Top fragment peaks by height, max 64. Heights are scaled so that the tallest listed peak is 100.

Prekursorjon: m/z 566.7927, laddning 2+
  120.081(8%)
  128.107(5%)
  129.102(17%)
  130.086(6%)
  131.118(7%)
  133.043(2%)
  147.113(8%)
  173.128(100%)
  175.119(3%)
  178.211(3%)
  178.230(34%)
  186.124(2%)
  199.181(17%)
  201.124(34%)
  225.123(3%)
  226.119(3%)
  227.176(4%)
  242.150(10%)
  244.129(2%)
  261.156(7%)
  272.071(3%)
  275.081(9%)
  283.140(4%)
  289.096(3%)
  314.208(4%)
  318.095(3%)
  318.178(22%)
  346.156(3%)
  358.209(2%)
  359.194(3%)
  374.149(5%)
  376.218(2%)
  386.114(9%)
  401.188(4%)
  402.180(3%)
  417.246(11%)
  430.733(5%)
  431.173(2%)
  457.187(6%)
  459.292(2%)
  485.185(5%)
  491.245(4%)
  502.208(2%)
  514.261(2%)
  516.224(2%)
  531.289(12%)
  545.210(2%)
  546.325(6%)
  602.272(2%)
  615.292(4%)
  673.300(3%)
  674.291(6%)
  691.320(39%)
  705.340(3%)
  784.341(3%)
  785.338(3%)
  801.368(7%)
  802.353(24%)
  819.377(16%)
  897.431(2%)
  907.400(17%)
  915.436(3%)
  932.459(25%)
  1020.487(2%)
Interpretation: SILQC[Carbamidomethyl]NVGNK (confidence 0.99)
Modifications: carbamidomethylation on C5
Molecular formula: C46H81N15O16S
Monoisotopic mass: 1131.5706 Da
Explained intensity: 65%
Bonds covered: 8 of 9
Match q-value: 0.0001
Peak assignments: 147.113 = y1, 261.156 = y2, 318.178 = y3, 417.246 = y4, 531.289 = y5, 691.320 = y6, 819.377 = y7, 932.459 = y8, 201.124 = b2, 314.208 = b3, 129.102 = y1-H2O, 130.086 = y1-NH3, 244.129 = y2-NH3, 514.261 = y5-NH3, 674.291 = y6-NH3, 802.353 = y7-NH3, 915.436 = y8-NH3, 173.128 = a2, 242.150 = int. LQ, 275.081 = int. C[Carbamidomethyl]N, 289.096 = int. QC[Carbamidomethyl], 374.149 = int. C[Carbamidomethyl]NV, 402.180 = int. LQC[Carbamidomethyl], 431.173 = int. C[Carbamidomethyl]NVG, 502.208 = int. QC[Carbamidomethyl]NV, 516.224 = int. LQC[Carbamidomethyl]N, 133.043 = C(cam) immonium
Apparently also in the isolation window: LLSDDVDQTK [z=2] - 227.176 = b2, 376.218 = y3, 491.245 = y4, 705.340 = y6, 907.400 = y8, 1020.487 = y9

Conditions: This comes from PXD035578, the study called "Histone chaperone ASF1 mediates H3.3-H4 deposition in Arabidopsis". This sample is of Arabidopsis thaliana origin. The study asks whether the Arabidopsis histone chaperone ASF1 works with the HIRA (H3.3) or CAF-1 (H3.1) deposition pathway. Immunoprecipitation-mass spectrometry of tagged ASF1A and ASF1B from inflorescences identified interacting proteins, alongside genetic, chromatin and transcriptomic analyses of asf1 mutants. Experimental condition: strain: Col-0; method: IP-MS, 140 min gradient, Orbitrap. Digestion enzyme: trypsin. Fragmentation: HCD.